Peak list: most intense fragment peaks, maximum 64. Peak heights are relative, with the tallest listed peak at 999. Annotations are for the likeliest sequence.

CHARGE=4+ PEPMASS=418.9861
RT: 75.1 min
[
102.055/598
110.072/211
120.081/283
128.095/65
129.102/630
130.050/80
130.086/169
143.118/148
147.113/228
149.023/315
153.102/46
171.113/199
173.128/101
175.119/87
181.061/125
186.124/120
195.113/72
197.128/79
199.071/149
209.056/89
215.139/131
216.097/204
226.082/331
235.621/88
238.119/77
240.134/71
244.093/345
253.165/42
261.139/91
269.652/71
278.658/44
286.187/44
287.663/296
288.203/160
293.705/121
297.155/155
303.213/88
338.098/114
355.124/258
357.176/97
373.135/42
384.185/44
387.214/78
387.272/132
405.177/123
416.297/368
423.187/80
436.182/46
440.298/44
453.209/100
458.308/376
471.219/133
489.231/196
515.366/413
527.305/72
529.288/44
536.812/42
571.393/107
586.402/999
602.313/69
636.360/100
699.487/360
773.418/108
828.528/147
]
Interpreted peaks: E immonium at 102.055, y1-H2O+ at 129.102, y1-NH3+ at 130.086, y1+ at 147.113, b2+ at 186.124, y2-NH3+ at 286.187, y5++ at 293.705, b3-H2O+ at 297.155, y2+ at 303.213, int(ENE-H2O) at 355.124, b7-H2O++ at 357.176, int(ENE) at 373.135, b4-H2O+ at 384.185, y3+ at 416.297, int(AVLR) at 440.298, b5-H2O+ at 471.219, b5+ at 489.231, y4+ at 515.366, y9-H2O++ at 527.305, y5+ at 586.402, b6+ at 602.313, y6+ at 699.487, y7+ at 828.528
Ranked matches:
1) GKESSIENEIAVLRK [0.99]
PTMs: none
Formula: C71H125N21O25
Calculated monoisotopic mass: 1671.9155 Da
Error: -0.2 ppm
Share of listed intensity explained: 50%
Bonds covered: 10 of 14
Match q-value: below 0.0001
Taxon: Mus musculus
Order not fixed by the main ion series: G1-K2, E3-S5, E7-N8

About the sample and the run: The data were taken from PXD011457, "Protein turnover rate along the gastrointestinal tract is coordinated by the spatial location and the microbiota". organism=Mus musculus. Sample conditions: fraction: SAX fraction pH 11. For digestion, trypsin was used. Tandem mass spectra were obtained by HCD.